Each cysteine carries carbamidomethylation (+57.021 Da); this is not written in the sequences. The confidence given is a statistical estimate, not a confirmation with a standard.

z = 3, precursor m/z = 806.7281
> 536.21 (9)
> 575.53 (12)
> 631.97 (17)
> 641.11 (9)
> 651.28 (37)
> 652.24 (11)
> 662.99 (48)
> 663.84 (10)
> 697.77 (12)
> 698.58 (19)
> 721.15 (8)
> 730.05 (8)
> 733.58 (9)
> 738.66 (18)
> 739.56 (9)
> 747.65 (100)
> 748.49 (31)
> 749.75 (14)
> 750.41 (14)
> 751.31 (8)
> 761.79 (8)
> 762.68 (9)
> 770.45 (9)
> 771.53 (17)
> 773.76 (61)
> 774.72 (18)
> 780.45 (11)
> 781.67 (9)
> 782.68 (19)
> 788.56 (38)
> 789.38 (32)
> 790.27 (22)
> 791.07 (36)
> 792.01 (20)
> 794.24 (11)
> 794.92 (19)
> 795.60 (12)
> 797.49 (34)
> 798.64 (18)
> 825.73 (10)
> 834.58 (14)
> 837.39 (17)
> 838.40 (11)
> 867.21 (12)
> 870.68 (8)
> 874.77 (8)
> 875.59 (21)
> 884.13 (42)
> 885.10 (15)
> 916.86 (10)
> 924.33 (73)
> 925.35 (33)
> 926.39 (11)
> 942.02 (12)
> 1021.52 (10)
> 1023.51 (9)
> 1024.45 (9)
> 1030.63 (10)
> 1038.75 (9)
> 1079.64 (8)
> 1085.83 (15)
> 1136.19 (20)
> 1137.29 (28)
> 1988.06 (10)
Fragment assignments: 536.21 = y4, 651.28 = y5 +D, 750.41 = y6 +V, 837.39 = y7 +S, 924.33 = y8 +S, 1023.51 = y9 +V, 773.76 = y21+++, 641.11 = b12++, 698.58 = b13++ +N(+0.98), 747.65 = b14++ +V, 791.07 = b15++ +S, 884.13 = b17++ +SV, 942.02 = b18++ +D, 1085.83 = b20++ +CQ, 795.60 = y15-H2O++, 575.53 = b11-H2O++, 631.97 = b12-H2O++, 782.68 = b15-H2O++, 875.59 = b17-H2O++, 652.24 = y5 iso1, 751.31 = y6 iso1, 838.40 = y7 iso1, 925.35 = y8 iso1
Match: VLEPKDEPSATLN(+0.98)VSSVDCQTK [unlikely]; or VLEPKDEPSATLNVSSVDCQTK selected as M+1 [unlikely]

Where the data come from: The specimen is from Magallana gigas. The sample: material: gill mitochondria; extract: phosphoprotein-enriched mitochondrial proteins. Digested with trypsin. Fragment tolerance: 0.5 m/z.